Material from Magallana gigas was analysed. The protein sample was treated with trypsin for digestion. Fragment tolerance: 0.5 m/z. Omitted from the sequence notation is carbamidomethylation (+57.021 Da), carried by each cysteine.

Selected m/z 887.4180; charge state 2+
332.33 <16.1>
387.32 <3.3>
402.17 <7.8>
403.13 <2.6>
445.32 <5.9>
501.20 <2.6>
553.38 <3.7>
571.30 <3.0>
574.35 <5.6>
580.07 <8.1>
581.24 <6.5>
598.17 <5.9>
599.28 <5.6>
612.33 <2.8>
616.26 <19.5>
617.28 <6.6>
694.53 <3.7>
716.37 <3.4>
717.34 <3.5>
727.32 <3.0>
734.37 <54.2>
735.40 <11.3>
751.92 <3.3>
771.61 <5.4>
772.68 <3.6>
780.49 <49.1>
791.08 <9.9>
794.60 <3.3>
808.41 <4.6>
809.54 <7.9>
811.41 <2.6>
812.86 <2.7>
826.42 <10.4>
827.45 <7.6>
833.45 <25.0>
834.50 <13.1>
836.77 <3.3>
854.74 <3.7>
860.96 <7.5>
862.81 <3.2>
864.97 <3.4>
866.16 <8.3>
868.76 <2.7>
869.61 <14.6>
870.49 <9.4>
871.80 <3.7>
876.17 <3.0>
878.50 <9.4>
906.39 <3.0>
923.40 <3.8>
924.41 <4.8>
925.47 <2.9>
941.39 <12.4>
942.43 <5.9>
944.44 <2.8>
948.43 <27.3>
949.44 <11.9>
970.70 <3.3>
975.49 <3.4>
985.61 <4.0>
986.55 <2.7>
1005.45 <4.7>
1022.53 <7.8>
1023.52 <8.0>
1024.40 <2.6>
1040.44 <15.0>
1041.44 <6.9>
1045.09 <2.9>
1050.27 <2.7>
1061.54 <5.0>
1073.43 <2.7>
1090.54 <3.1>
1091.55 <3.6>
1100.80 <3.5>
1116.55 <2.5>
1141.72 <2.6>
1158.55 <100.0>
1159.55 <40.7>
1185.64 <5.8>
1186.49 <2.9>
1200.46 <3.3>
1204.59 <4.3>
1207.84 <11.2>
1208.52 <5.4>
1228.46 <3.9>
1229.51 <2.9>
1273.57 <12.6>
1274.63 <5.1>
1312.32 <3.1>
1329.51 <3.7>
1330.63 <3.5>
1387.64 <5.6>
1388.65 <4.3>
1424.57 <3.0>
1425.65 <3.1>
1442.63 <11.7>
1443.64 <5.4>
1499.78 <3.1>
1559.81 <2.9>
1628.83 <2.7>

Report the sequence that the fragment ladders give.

Since the precursor at m/z 887.4180 has charge 2+, its neutral mass is 1772.821 Da.

Here is the y series, read from the C-terminus and starting from water plus a proton (19.018):
y(n) 332.33: +313.31 = unidentified residues
y(n) 445.32: +112.99 = L/I
y(n) 574.35: +129.03 = E
y(n) 734.37: +160.02 = C(+57.02)
y(n) 833.45: +99.08 = V
y(n) 948.43: +114.98 = D
y(n) 1061.54: +113.11 = L/I
y(n) 1158.55: +97.01 = P
y(n) 1273.57: +115.02 = D
y(n) 1387.64: +114.07 = N
From the last y ion up to MH+: 386.19 = unidentified residues

b series, reading in from the N-terminus, initial value a proton (1.007):
b(n) 387.32: +386.31 = unidentified residues
b(n) 501.20: +113.88 = N
b(n) 616.26: +115.06 = D
b(n) 826.42: +210.16 = perhaps L/I + P (order unknown)
b(n) 941.39: +114.97 = D
b(n) 1040.44: +99.05 = V
b(n) 1200.46: +160.02 = C(+57.02)
b(n) 1329.51: +129.05 = E
b(n) 1442.63: +113.12 = L/I
b(n) 1499.78: +57.15 = G
What is left from the last b ion to MH+ less water: 256.04 = tentatively K/Q + K/Q

Reading, N- to C-terminus: [386.31]NDPLDVCELG[256.04] (unresolved stretches are given as masses). L is written for L/I.

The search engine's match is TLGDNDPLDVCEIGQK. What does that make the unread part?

- TLGD: calculated 386.180, observed 386.31
- QK: calculated 256.154, observed 256.04
Total: 1772.825 Da calculated, 1772.821 Da from the precursor.

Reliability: 0.99
Labelled peaks:
332.33,y3
445.32,y4
574.35,y5
734.37,y6
833.45,y7
948.43,y8
1061.54,y9
1158.55,y10
580.07,y10^2
1273.57,y11
1387.64,y12
780.49,y14^2
387.32,b4
501.20,b5
616.26,b6
826.42,b8
941.39,b9
1040.44,b10
1200.46,b11
1329.51,b12
1442.63,b13
1499.78,b14
716.37,y6-H2O
717.34,y6-NH3
598.17,b6-H2O
808.41,b8-H2O
923.40,b9-H2O
924.41,b9-NH3
1022.53,b10-H2O
1023.52,b10-NH3
1424.57,b13-H2O
1425.65,b13-NH3
878.50,precursor-H2O^2
617.28,b6 iso1
735.40,y6 iso1
834.50,y7 iso1
925.47,b9-NH3 iso1
942.43,b9 iso1
949.44,y8 iso1
1024.40,b10-NH3 iso1
1041.44,b10 iso1
1159.55,y10 iso1
1274.63,y11 iso1
1330.63,b12 iso1
1388.65,y12 iso1
1443.64,b13 iso1